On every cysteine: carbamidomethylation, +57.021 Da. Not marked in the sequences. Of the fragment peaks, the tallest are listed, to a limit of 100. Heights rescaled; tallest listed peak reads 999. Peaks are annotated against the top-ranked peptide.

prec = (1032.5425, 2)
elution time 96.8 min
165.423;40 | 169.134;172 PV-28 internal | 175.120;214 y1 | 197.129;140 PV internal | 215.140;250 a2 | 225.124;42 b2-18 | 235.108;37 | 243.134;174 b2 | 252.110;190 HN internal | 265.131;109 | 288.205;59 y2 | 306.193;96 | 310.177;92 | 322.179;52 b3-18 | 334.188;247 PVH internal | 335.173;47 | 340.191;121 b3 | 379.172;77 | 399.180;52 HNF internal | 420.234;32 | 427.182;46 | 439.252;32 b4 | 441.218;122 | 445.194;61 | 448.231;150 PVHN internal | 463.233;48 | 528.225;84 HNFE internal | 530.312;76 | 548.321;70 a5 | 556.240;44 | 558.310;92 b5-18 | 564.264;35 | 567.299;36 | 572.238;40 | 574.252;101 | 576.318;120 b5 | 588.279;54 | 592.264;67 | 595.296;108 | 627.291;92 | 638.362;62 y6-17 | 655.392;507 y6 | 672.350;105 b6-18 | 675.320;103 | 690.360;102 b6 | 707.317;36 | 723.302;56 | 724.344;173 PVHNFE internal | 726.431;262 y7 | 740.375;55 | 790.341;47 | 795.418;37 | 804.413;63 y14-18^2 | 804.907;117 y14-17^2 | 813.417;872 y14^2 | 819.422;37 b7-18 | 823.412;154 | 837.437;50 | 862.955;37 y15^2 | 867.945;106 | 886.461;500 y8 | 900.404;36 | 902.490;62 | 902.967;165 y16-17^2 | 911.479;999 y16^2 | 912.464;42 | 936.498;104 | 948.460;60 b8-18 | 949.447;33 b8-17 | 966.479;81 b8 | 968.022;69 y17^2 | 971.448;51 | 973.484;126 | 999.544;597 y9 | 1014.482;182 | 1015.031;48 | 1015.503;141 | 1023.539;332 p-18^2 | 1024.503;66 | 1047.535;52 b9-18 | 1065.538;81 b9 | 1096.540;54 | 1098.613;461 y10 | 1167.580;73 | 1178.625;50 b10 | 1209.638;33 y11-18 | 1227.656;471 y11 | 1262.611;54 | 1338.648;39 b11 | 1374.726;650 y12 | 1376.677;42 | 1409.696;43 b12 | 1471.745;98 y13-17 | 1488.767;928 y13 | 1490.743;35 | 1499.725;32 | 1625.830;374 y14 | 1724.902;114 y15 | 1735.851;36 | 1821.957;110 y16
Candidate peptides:
1. EIPVHNFEVLCAPGNVLR: confident
Mods: only the fixed ones
Calculated monoisotopic mass: 2063.0622 Da
Bond coverage: 14 of 17
Protein: Farnesoic acid O-methyltransferase (FaMeT7, S5RQ63)
Position in protein: 143-160
Precursor neutral mass: 2063.070 Da
Residues whose order the peaks leave open: P13-V16

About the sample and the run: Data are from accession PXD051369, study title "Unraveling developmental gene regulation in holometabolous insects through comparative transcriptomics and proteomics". The biological source of the sample is Bombyx mori. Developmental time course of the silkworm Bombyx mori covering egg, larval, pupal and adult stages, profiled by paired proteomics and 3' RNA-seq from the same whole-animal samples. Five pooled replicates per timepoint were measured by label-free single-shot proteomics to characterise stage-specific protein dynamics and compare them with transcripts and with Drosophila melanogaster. Sample conditions: material: whole animal; time: pupa, day 3 post-pupation; stage: pupa. Cleaved with trypsin. Measured on Orbitrap Exploris 480 (HCD).